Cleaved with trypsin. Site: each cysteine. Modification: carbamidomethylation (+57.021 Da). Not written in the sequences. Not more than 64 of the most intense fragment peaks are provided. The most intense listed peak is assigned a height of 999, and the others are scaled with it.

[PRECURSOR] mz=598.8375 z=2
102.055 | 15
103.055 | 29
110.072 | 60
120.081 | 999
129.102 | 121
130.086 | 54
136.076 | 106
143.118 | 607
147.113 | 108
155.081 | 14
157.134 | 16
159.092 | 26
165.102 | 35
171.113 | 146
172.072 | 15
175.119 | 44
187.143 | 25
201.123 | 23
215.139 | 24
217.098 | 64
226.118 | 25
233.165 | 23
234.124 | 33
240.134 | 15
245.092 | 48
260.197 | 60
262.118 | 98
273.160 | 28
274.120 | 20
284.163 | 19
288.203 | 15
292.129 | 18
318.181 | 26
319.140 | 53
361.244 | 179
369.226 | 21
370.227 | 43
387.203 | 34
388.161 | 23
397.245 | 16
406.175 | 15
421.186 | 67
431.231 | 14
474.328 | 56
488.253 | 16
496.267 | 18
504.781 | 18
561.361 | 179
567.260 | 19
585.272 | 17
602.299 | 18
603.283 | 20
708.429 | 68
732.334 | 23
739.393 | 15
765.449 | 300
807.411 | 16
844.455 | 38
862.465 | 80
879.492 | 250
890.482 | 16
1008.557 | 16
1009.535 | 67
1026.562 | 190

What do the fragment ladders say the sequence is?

With a charge of 2+, the precursor at m/z 598.8375 amounts to 1195.660 Da as a neutral molecule.

From a start of water plus a proton (19.018), the y ions read from the C-terminal end:
y1 147.113: +128.095 = K
y2 260.197: +113.084 = L/I
y3 361.244: +101.047 = T
y4 474.328: +113.084 = L/I
y5 561.361: +87.033 = S
y6 708.429: +147.068 = F
y7 765.449: +57.020 = G
y8 879.492: +114.043 = N
y9 1026.562: +147.070 = F
MH+ - last y ion: 170.11 = a gap, perhaps A + V, or G + L/I

b ions in order from the N-terminus, measured from a proton (1.007):
b2 171.113: +170.106 = a gap, perhaps A + V, or G + L/I
b3 318.181: +147.068 = F

The steps fix <gap 170.106>FNGFSLTLK, where a mass stands for residues that they leave open. Each L may be isoleucine.

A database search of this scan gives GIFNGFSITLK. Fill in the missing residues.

170.106: GI, 170.106 by calculation
Calculated mass 1195.660 Da; observed 1195.660 Da.

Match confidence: very strong
Peak identities: imm F (120.081); y1-H2O (129.102); y1-NH3 (130.086); a2 (143.118); y1 (147.113); b2 (171.113); int. NG (172.072); int. IT-CO (187.143); int. SI (201.123); int. IT (215.139); int. FN-CO (234.124); y2 (260.197); int. FN (262.118); int. GFS-H2O (274.120); int. GFS (292.129); b3 (318.181); int. FNG (319.140); y3 (361.244); int. NGFS (406.175); y4 (474.328); y9-H2O++ (504.781); y5 (561.361); y6 (708.429); y7 (765.449); y8-NH3 (862.465); y8 (879.492); y9-H2O (1008.557); y9-NH3 (1009.535); y9 (1026.562)